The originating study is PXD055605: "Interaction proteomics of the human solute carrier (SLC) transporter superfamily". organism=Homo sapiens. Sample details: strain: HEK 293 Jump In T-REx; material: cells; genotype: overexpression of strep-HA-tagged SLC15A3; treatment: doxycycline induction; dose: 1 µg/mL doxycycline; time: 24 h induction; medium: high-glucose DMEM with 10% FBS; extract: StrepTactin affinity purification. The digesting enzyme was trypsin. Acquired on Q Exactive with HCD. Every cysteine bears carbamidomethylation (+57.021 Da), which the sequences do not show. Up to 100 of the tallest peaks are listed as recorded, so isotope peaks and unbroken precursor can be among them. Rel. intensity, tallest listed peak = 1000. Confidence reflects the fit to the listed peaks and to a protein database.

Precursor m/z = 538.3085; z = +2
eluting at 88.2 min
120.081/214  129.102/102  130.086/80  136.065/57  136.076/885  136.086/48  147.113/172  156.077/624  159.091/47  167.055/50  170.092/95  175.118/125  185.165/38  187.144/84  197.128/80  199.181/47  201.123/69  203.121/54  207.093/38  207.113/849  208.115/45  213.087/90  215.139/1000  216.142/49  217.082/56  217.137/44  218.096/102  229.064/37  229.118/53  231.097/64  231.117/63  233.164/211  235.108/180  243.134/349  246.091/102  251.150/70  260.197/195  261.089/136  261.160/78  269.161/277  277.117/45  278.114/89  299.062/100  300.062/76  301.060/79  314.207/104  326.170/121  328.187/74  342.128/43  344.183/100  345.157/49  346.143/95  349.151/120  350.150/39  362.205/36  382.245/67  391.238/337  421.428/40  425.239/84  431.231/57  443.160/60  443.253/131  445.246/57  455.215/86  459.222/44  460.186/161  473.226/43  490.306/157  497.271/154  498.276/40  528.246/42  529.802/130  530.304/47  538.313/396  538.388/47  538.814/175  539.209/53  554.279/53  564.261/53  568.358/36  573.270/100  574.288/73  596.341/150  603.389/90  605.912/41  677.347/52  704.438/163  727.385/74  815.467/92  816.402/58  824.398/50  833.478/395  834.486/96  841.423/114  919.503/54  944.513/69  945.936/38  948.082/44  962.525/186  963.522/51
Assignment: LEETLVMLK
Match confidence: high, 99%
Elemental formula: C48H86N10O15S
Intensity explained: 32%
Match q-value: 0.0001
Source protein: Glucoside xylosyltransferase 2 (GXYLT2, A0PJZ3)
Residues: 121-129
Observed mass: 1074.602 Da
Stretches of unproven order: none
Interpreted peaks: 129.10 y1-H2O, 130.09 y1-NH3, 147.11 y1, 215.14 a2, 216.14 a2 isotope, 243.13 b2, 260.20 y2, 314.21 int. TLV, 344.18 a3, 391.24 y3, 443.25 int. ETLV, 445.25 int. TLVM, 455.22 b4-H2O, 473.23 b4, 490.31 y4, 603.39 y5, 704.44 y6, 815.47 y7-H2O, 833.48 y7, 834.49 y7 isotope, 944.51 y8-H2O, 962.53 y8, 963.52 y8 isotope